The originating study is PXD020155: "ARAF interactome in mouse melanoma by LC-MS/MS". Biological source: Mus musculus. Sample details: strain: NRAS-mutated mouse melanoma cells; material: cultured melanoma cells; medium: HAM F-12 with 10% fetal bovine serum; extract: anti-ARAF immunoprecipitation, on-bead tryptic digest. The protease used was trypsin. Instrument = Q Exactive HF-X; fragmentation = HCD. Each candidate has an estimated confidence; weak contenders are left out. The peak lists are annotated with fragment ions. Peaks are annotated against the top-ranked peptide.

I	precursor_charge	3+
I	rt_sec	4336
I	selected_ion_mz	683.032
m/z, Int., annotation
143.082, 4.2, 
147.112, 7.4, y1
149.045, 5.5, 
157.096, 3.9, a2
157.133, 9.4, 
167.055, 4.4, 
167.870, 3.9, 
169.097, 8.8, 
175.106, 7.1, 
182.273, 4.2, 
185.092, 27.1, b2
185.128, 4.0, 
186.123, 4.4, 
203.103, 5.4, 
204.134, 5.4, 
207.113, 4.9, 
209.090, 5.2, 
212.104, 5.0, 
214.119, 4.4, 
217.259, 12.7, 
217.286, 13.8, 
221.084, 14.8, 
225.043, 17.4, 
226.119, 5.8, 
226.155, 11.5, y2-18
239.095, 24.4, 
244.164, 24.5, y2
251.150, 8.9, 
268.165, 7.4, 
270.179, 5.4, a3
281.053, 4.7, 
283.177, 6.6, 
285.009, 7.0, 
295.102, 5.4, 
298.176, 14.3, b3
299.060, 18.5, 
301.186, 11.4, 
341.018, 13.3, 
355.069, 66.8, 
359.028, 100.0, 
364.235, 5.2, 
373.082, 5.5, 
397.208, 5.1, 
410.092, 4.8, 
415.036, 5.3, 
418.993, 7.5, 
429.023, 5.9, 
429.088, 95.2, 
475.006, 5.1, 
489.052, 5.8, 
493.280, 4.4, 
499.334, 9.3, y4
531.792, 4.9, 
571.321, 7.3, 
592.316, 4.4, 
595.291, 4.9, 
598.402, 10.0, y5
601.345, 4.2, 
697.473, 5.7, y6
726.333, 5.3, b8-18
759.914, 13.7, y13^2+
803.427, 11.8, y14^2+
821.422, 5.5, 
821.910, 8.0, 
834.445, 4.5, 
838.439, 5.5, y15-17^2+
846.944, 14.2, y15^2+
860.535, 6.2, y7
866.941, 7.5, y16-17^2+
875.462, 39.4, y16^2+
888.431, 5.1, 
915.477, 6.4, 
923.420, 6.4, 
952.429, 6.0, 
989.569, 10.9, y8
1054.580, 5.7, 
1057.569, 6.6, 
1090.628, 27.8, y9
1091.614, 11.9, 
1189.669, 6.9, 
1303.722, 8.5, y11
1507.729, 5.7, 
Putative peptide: (ac)-AALGSSSQNVTEYVVRVPK, almost certain
Modifications: acetylation on the N-terminus; Cleavages seen: 14 of 18; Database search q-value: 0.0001; Protein: General transcription factor IIF subunit 1 (Gtf2f1, Q3THK3); Protein positions: 2-20; Precursor neutral mass: 2046.074 Da; Stretches of unproven order: A1-A2, S7-Q8, N9-V10, R16-V17